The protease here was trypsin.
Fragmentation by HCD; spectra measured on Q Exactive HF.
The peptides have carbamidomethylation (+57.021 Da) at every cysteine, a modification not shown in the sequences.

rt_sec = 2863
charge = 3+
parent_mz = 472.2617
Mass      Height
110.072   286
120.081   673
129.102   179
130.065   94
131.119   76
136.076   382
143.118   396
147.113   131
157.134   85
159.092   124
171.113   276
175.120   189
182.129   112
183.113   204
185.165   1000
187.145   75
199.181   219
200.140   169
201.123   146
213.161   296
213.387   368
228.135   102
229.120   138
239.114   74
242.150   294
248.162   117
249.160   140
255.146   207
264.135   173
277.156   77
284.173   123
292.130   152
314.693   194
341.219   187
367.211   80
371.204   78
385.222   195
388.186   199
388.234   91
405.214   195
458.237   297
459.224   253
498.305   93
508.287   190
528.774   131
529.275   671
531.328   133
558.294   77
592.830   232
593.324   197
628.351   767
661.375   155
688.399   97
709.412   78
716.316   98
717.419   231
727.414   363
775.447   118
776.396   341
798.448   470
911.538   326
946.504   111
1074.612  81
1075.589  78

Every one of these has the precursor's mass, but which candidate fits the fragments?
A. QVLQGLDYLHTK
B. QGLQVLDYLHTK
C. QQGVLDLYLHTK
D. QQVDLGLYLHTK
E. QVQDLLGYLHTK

A
Matched b and y ions: 9 for A, 6 for B, 5 for C, 5 for D and 6 for E.

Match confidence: very high
Interpreted peaks:
147.113 → y1
248.162 → y2
385.222 → y3
498.305 → y4
661.375 → y5
776.396 → y6
946.504 → y8
228.135 → b2
341.219 → b3
129.102 → y1-18
367.211 → y3-18
528.774 → y9-18(2+)
529.275 → y9-17(2+)
508.287 → b5-18
200.140 → a2
110.072 → H immonium
136.076 → Y immonium
Another precursor seems to contribute: VIQYLAVVASSHK (3+, m/z 472.27): b2 213.161, y2 284.173, y3 371.204, y4 458.237, y7 727.414, y8 798.448, y9 911.538